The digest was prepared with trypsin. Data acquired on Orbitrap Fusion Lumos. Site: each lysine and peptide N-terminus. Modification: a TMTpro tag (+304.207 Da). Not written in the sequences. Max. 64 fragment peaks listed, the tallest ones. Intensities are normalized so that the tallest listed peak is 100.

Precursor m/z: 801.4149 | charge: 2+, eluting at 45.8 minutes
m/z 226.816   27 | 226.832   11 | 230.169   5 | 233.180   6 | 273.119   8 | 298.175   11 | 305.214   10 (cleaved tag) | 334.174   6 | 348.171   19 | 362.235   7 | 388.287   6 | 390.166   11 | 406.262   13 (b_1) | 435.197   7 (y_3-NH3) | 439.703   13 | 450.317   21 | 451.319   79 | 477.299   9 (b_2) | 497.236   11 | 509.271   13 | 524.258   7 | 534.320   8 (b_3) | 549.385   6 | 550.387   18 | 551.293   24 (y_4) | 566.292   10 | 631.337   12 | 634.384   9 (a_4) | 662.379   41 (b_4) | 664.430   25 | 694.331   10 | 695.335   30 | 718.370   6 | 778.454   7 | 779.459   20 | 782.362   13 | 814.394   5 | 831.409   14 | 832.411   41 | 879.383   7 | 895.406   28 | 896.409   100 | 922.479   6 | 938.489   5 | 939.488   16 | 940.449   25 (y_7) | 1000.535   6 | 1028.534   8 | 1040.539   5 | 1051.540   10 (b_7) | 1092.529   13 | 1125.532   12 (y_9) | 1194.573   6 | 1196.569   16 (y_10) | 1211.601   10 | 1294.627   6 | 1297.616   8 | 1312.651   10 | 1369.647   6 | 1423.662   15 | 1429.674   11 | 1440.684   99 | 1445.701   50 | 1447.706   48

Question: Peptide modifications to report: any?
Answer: No, nothing to report.

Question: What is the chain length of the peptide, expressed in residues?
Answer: Its length is 11 residues.

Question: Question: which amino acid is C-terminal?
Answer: That is arginine (R).

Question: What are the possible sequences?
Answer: TAGQPYEVNYR (secure)

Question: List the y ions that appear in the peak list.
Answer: y4, y7, y9 and y10.

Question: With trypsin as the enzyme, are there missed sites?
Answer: No.

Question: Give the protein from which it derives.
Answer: S-formylglutathione hydrolase (esd, Q6MPF6), residues 242 to 252.

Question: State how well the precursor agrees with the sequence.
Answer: theoretical_mz=801.4158; error=-1.1 ppm.